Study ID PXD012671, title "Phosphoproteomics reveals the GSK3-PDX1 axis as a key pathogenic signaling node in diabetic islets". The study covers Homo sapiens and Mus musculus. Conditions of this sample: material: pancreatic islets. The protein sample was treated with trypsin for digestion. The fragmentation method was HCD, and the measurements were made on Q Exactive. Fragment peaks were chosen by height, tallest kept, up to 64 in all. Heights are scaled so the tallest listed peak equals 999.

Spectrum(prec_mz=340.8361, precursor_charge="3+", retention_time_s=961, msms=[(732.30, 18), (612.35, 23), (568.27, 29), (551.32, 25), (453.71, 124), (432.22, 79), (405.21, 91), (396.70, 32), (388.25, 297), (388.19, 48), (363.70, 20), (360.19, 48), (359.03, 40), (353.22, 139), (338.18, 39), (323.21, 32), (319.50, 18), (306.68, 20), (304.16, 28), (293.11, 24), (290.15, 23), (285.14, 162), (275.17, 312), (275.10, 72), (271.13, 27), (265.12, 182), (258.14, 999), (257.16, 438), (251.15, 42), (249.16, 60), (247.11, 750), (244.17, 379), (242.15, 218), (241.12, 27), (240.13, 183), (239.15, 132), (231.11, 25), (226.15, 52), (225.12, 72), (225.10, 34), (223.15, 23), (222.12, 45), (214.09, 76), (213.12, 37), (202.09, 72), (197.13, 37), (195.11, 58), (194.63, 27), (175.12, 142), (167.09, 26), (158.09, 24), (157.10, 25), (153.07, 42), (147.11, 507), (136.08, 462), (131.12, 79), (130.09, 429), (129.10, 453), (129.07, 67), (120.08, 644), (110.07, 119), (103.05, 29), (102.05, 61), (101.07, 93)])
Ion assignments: {"imm Q": 101.07, "imm H": 110.07, "imm F": 120.08, "y1-H2O": 129.10, "y1-NH3": 130.09, "y1": 147.11, "y3^2": 194.63, "b2-CH4SO": 231.11, "y2-H2O": 257.16, "y2-NH3": 258.14, "y2": 275.17, "y5^2": 306.68, "prec-CH4SO^3": 319.50, "int SHL": 338.18, "y6^2": 363.70, "y3": 388.25, "y5": 612.35}
First choice: FM[Oxidation]NSHLQK
Estimated probability: 98%
Mods: oxidation on M2
Formula: C44H69N13O13S
Explained intensity: 50%
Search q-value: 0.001
Neutral mass: 1019.486 Da
Order not fixed by the main ion series: F1-M2, S4-H5